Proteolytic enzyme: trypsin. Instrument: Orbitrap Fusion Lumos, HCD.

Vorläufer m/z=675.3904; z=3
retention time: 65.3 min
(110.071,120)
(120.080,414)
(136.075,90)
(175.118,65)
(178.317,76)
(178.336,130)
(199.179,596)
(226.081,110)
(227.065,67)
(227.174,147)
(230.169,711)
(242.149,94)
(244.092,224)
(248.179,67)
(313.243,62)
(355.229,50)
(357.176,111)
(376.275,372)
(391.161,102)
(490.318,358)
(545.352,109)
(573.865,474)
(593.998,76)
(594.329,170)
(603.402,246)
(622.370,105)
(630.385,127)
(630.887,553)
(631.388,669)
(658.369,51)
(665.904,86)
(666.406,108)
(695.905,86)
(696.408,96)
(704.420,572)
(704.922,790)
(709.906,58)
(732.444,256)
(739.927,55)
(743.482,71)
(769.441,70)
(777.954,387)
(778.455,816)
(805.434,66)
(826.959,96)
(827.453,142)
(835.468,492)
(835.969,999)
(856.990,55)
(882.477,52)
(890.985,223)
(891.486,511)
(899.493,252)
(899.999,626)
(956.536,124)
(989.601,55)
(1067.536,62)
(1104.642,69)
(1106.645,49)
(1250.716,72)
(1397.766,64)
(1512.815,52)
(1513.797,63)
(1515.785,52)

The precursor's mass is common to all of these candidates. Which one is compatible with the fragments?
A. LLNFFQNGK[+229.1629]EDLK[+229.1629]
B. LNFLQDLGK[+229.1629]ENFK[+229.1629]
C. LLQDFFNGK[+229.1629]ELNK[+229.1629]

C.

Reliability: firm
Peak assignments:
- immonium F, 120.080
- a2+, 199.179
- b2+, 227.174
- whole tag, 230.169
- int(LQ), 242.149
- int(QD), 244.092
- b3+, 355.229
- int(LQD), 357.176
- y1+, 376.275
- int(QDF), 391.161
- y2+, 490.318
- y5++, 545.352
- y6++, 573.865
- y3+, 603.402
- y7-NH3++, 622.370
- y7++, 630.887
- y7++ iso1, 631.388
- int(NGK[+229.1629]E), 658.369
- y8-NH3++, 695.905
- y8-NH3++ iso1, 696.408
- y8++, 704.420
- y8++ iso1, 704.922
- y4+, 732.444
- y9-NH3++, 769.441
- y9++, 777.954
- y10-NH3++, 826.959
- y10-NH3++ iso1, 827.453
- y10++, 835.468
- y11-NH3++, 890.985
- y11++, 899.493